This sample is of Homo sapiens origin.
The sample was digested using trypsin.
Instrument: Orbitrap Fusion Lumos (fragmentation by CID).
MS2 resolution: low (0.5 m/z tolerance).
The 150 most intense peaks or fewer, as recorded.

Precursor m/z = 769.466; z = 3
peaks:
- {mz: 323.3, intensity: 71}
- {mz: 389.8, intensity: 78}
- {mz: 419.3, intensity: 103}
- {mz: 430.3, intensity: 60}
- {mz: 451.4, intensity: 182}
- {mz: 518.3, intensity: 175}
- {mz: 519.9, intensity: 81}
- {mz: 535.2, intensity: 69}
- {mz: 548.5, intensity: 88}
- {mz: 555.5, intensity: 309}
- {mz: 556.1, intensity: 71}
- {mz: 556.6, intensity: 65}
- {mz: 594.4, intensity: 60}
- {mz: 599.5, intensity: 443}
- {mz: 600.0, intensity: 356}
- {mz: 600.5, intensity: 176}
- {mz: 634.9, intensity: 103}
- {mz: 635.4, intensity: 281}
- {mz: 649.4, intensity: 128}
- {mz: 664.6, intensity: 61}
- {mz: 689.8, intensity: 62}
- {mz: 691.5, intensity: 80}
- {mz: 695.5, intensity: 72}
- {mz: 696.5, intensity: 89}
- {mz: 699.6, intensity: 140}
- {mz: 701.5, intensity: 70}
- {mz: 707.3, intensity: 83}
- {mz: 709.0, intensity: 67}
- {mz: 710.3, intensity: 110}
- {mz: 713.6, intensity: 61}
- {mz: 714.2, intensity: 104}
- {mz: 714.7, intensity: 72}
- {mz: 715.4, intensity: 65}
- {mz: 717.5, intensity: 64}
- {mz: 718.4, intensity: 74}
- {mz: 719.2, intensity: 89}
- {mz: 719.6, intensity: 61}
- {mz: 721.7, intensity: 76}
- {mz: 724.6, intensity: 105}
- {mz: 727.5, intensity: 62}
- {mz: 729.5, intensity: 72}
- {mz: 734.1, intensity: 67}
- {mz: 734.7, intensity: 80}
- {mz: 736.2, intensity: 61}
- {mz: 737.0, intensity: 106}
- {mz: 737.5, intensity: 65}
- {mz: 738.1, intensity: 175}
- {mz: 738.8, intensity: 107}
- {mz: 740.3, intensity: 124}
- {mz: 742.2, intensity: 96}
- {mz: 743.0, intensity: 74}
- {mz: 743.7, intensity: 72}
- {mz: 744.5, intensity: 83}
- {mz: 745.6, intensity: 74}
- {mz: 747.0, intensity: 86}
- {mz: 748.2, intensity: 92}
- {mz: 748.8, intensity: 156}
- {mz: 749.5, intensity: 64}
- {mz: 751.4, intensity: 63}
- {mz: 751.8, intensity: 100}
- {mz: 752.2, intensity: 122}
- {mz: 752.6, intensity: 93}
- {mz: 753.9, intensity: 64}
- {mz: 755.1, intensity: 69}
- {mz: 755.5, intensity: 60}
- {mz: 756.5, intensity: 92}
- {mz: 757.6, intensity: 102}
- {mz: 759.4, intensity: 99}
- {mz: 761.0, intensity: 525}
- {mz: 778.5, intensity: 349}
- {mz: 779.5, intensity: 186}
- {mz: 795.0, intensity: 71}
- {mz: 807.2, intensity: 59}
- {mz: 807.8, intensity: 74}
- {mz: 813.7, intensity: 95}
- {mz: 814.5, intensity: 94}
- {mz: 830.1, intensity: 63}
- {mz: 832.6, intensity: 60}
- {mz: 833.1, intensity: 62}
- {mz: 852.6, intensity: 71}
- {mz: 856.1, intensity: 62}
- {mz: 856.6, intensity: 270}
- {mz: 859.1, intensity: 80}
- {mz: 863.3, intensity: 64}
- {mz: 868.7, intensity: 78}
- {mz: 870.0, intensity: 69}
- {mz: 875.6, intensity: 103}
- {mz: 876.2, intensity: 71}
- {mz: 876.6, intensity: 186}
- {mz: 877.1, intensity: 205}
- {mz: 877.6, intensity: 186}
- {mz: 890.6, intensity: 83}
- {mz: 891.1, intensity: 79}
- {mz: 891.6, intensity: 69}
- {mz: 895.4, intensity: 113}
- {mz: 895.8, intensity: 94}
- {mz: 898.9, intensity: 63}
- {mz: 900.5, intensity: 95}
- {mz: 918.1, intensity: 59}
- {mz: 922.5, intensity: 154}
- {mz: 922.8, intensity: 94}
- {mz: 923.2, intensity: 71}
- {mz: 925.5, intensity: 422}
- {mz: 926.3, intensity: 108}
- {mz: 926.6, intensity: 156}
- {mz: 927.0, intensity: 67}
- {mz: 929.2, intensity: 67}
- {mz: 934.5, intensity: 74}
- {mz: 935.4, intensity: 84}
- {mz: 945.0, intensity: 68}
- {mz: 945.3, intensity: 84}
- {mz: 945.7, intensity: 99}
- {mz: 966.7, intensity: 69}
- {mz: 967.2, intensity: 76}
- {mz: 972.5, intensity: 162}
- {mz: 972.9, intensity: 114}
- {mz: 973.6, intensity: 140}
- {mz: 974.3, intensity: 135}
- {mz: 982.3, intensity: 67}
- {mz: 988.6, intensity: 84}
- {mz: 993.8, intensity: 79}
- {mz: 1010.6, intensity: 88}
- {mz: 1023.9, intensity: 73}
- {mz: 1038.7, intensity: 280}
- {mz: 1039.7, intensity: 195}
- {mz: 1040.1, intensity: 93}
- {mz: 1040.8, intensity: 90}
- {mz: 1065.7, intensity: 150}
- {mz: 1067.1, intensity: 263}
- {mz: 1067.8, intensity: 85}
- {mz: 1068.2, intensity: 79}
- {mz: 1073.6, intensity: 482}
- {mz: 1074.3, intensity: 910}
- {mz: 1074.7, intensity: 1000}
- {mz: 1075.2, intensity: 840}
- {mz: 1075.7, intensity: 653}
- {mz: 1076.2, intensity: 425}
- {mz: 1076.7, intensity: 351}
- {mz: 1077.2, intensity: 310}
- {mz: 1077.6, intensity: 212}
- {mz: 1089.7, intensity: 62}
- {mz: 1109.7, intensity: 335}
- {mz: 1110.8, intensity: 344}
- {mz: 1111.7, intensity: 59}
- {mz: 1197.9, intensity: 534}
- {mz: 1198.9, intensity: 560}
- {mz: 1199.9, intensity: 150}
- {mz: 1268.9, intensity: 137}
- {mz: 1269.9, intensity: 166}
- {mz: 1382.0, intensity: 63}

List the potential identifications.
{"(+304.21)-NVMEFLAPLK(+304.21)PVAIR": 0.99}

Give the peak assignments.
{"419.3": "b1", "518.3": "b2", "555.5": "y5", "599.5": "y8++", "634.9": "y9++", "649.4": "b3", "691.5": "y10++", "778.5": "b4", "779.5": "b4 M+1", "876.6": "b10++", "895.4": "y13++", "925.5": "b5 or b11++", "1038.7": "b6", "1039.7": "b6 M+1", "1109.7": "b7", "1197.9": "y8", "1268.9": "y9", "1382.0": "y10"}

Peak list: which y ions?
y5, y8, y9, y10 and y13.

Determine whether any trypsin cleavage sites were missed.
No, none.

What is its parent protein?
Probable RNA-binding protein 19 (RBM19, Q9Y4C8), residues 309 to 323.